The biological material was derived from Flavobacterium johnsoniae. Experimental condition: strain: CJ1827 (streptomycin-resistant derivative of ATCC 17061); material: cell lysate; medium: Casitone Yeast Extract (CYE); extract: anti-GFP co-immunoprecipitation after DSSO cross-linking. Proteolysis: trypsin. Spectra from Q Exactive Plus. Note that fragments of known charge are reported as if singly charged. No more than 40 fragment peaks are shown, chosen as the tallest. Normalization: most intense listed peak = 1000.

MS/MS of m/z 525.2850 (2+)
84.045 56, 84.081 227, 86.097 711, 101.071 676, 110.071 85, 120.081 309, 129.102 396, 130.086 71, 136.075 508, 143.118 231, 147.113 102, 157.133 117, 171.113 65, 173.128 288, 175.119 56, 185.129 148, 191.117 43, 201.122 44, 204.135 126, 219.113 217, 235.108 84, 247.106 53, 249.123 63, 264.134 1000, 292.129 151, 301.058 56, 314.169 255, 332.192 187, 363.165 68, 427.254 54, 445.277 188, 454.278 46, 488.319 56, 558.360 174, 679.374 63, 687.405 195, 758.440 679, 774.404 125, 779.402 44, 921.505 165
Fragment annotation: 147.113 is y1 +K, 204.135 is y2 +G, 332.192 is y3 +Q, 445.277 is y4 +L, 558.360 is y5 +L, 687.405 is y6 +E, 758.440 is y7 +A, 921.505 is y8 +Y, 292.129 is b2 +(cam)-AY, 363.165 is b3 +A, 129.102 is y1-H2O, 130.086 is y1-NH3, 101.071 is a1, 264.134 is a2, 235.108 is YA internal, 314.169 is AEL internal, 427.254 is AELL internal, 84.045 is immonium E-H2O, 84.081 is immonium K-NH3, 86.097 is immonium L/I, 136.075 is immonium Y
Proposed peptide: (cam)-AYAELLQGK
Assignment confidence: 0.80
Neutral mass: 1048.555 Da